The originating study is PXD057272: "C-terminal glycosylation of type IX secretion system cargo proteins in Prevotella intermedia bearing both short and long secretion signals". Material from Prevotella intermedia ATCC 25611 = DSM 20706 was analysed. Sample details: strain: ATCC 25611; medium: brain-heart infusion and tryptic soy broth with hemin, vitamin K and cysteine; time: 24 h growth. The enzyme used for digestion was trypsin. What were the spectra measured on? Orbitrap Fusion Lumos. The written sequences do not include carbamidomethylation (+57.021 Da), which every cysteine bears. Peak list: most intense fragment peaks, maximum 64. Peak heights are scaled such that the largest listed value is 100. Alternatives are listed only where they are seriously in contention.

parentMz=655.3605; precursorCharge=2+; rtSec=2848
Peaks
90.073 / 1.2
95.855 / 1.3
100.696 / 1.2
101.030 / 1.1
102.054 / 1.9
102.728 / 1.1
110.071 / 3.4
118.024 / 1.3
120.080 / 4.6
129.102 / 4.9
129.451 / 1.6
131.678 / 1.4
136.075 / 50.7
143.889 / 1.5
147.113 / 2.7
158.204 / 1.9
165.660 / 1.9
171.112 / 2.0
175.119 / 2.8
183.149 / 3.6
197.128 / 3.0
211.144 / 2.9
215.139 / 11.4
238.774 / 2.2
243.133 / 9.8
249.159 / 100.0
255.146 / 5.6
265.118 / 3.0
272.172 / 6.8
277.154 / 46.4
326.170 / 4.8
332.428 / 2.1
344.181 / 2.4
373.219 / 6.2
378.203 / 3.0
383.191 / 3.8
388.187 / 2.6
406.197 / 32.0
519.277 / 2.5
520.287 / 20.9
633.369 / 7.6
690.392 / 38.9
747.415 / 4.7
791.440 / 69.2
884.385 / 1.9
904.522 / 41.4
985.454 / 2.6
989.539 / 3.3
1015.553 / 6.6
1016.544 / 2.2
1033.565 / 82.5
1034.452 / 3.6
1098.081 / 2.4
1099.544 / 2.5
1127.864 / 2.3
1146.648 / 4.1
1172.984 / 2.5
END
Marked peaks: -
Candidate sequences: unknown